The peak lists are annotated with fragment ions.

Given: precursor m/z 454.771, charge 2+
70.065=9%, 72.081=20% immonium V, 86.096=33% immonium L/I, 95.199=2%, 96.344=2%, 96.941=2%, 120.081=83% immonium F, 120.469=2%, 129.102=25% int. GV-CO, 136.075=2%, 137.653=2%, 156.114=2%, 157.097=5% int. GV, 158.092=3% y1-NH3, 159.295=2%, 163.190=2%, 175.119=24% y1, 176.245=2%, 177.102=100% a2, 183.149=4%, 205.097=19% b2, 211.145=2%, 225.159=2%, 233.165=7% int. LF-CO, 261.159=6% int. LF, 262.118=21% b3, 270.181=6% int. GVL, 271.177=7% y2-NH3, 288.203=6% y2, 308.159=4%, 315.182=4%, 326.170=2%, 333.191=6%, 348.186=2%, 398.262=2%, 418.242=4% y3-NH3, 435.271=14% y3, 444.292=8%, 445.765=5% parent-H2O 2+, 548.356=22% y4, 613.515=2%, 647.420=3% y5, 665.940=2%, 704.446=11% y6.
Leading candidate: GFGVLFIR (confidence 99%)
Molecular formula: C45H69N11O9 | Calculated mass: 907.5280 Da | Backbone bonds with an ion: 6 of 7 | Observed mass: 907.527 Da | Residues whose order the peaks leave open: G1-F2

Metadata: Protease for the digest: trypsin. Fragmentation by HCD; spectra measured on Q Exactive.